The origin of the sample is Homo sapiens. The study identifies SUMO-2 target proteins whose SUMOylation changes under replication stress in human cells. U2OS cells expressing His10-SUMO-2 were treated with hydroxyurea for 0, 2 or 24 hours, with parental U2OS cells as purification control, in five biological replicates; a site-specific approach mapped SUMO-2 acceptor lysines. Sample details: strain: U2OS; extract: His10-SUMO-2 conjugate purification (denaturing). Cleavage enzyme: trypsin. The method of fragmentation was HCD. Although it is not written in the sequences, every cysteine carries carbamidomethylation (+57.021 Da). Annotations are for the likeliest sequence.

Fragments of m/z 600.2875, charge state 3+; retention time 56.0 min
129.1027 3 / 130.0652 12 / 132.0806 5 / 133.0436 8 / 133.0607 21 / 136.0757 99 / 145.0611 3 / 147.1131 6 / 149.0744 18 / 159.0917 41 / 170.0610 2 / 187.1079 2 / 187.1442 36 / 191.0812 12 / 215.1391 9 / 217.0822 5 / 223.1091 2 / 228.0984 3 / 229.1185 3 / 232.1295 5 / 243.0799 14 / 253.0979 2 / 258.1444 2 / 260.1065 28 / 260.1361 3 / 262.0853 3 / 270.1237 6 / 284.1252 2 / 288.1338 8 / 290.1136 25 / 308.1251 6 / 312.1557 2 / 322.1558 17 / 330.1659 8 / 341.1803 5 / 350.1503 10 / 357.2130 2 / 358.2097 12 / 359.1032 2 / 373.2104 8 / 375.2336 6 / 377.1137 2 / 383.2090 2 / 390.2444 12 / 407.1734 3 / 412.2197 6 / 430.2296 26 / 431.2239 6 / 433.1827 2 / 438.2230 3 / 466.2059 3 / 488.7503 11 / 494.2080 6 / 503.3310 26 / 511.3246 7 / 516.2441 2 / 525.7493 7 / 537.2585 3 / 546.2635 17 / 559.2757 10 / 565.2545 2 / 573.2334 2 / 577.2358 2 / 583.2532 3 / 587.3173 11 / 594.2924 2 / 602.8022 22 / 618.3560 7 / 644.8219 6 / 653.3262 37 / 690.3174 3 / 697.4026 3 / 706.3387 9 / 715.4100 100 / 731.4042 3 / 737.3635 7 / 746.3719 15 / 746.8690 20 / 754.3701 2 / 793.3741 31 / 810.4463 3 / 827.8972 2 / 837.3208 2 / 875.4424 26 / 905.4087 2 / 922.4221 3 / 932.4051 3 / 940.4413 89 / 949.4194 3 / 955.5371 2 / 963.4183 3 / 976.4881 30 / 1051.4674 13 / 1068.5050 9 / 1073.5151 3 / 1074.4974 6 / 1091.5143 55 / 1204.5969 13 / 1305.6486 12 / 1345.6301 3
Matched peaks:
147.1131 y1
390.2444 y3
503.3310 y4
618.3560 y5
715.4100 y6
358.2097 y6^2
875.4424 y7
438.2230 y7^2
976.4881 y8
488.7503 y8^2
1091.5143 y9
546.2635 y9^2
1204.5969 y10
602.8022 y10^2
1305.6486 y11
653.3262 y11^2
746.3719 y12^2
827.8972 y13^2
145.0611 b2
308.1251 b3
494.2080 b4
129.1027 y1-H2O
697.4026 y6-H2O
1073.5151 y9-H2O
1074.4974 y9-NH3
537.2585 y9-H2O^2
644.8219 y11-NH3^2
737.3635 y12-H2O^2
290.1136 b3-H2O
577.2358 b5-H2O
690.3174 b6-H2O
466.2059 a4
594.2924 p-H2O^3
187.1442 internal TI-CO
215.1391 internal TI
217.0822 internal DT
229.1185 internal ID
262.0853 internal TC
270.1237 internal WT-H2O
288.1338 internal WT
312.1557 internal TID-H2O
322.1558 internal YW-CO
330.1659 internal TID
350.1503 internal YW
359.1032 internal DTC-H2O
377.1137 internal DTC
516.2441 internal WTID
133.0436 C(cam) immonium
136.0757 Y immonium
159.0917 W immonium
746.8690 y12^2 13C
Proposed sequence: GSYWTIDTCPDISRK
Certainty: 99%
Chemical formula: C78H119N21O26S
Calculated mass: 1797.8356 Da
Precursor error: +2.8 ppm
Bonds covered: 12 of 14
Protein match: Forkhead box protein J2 (FOXJ2, Q9P0K8)
Protein positions: 137-151
Species: Homo sapiens
Precursor neutral mass: 1797.841 Da
Order not fixed by the main ion series: G1-S2, S13-R14
Likely interfering peptide: MQFSFEGPEK (2+), giving b2 260.1065, y3 373.2104, b3 407.1734, y4 430.2296, y5 559.2757, y6 706.3387, y7 793.3741, y8 940.4413, y9 1068.5050